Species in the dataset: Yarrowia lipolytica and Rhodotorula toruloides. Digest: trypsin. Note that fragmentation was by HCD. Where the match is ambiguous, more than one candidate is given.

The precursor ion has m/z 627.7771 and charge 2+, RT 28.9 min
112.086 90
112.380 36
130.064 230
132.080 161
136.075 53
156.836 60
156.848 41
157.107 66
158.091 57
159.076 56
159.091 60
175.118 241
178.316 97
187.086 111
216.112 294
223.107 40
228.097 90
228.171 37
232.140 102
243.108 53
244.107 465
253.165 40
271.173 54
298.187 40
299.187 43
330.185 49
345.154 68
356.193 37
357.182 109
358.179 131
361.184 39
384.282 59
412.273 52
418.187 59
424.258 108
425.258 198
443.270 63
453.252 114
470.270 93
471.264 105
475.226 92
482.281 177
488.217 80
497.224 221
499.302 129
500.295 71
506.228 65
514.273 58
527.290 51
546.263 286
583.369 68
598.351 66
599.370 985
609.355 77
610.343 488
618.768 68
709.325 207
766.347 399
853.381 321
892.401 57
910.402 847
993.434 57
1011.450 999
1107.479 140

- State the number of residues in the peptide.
  Peptide length = 12 residues.

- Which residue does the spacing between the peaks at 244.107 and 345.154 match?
  Spacing 101.047 -> threonine (T), residue mass 101.048.

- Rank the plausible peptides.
  #1 GWTGSGYANEGR [0.99]

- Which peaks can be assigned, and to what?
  {"y10": 1011.450, "y9": 910.402, "b2": 244.107, "y7": 766.347, "y8": 853.381, "a2": 216.112, "y5": 546.263, "y1": 175.118, "y10-H2O++": 497.224, "y6": 709.325, "y2": 232.140, "y4": 475.226, "imm. R-NH3": 112.086, "prec-H2O++": 618.768, "b3": 345.154, "y1-H2O": 157.107, "y10++": 506.228, "imm. W": 159.091, "y8-H2O++": 418.187, "y10-H2O": 993.434, "y1-NH3": 158.091, "y9-H2O": 892.401, "internal TG": 159.076, "imm. Y": 136.075, "y3": 361.184}

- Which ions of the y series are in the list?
  y1, y2, y3, y4, y5, y6, y7, y8, y9 and y10.

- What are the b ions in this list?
  b2 and b3.